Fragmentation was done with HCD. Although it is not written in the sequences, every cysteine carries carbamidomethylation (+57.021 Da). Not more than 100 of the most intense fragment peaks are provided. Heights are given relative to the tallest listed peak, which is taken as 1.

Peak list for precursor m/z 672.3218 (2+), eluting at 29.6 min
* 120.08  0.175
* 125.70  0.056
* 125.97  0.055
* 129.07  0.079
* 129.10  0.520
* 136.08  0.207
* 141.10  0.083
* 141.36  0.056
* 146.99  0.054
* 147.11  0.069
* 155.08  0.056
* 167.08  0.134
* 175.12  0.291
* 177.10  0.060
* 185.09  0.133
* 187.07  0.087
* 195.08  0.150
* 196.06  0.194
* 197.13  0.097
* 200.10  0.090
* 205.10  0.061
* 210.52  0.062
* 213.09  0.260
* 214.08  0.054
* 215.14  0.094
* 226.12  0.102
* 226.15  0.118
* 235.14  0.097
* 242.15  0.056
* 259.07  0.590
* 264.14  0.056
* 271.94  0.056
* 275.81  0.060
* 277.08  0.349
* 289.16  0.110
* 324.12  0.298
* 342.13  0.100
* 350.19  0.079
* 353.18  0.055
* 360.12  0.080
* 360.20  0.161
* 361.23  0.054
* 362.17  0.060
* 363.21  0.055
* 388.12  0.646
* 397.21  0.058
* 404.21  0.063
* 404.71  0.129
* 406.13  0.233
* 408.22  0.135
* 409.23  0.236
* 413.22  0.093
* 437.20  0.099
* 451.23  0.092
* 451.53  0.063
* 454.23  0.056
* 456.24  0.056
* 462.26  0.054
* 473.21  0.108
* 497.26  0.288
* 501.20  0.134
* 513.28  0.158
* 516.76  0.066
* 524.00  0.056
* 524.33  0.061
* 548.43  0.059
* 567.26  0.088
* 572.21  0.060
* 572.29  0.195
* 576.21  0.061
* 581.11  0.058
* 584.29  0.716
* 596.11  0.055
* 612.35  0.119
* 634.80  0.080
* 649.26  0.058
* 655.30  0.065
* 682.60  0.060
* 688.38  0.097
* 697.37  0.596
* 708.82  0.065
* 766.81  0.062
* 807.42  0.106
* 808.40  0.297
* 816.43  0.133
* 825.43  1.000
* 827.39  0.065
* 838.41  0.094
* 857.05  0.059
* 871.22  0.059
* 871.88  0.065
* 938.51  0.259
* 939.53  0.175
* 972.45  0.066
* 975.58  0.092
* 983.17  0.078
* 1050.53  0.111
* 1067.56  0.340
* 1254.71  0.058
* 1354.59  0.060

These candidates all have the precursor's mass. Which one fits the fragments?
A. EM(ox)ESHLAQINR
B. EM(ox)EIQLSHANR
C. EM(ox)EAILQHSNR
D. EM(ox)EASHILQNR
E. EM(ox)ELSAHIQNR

Candidate B. Tally of matched b and y ions: 6 for A, 12 for B, 6 for C, 6 for D and 8 for E.

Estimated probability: 99%
Peak identities: 175.12 (y1); 289.16 (y2); 360.20 (y3); 497.26 (y4); 584.29 (y5); 697.37 (y6); 825.43 (y7); 413.22 (y7++); 938.51 (y8); 1067.56 (y9); 277.08 (b2); 406.13 (b3); 567.26 (y5-NH3); 807.42 (y7-H2O); 808.40 (y7-NH3); 404.21 (y7-H2O++); 404.71 (y7-NH3++); 1050.53 (y9-NH3); 213.09 (b2-CH4SO); 259.07 (b2-H2O); 342.13 (b3-CH4SO); 388.12 (b3-H2O); 501.20 (b4-H2O); 242.15 (IQ internal)